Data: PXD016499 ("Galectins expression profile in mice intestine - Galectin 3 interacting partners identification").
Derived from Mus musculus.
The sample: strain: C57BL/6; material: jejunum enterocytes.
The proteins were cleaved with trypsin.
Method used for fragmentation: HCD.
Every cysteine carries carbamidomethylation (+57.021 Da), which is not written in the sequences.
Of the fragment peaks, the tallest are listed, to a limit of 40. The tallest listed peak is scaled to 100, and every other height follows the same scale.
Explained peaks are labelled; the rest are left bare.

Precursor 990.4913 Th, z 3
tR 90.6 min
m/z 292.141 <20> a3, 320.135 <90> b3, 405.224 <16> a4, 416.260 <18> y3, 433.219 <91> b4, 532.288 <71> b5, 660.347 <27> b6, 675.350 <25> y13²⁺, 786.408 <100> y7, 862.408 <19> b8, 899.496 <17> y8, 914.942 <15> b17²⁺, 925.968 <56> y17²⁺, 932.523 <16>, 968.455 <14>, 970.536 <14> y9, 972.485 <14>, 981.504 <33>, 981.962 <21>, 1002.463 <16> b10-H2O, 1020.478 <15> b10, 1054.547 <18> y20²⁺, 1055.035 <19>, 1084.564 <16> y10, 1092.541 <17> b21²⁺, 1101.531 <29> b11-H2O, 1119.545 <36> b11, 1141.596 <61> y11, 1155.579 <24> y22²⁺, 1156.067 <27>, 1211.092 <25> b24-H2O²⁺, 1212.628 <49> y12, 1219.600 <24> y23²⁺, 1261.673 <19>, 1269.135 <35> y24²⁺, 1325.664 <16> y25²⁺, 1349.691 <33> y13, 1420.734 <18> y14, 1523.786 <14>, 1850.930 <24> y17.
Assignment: (fo)-GPHLVQSDGTVPFWAHAGNAIPSADQIR (0.85); else something else (0.15)
Modifications: formylation on the N-terminus
Formula: C132H197N39O40
Monoisotopic mass: 2968.4580 Da
Share of listed intensity explained: 86%
Bond coverage: 16 of 27
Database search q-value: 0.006
Protein's organism: Mus musculus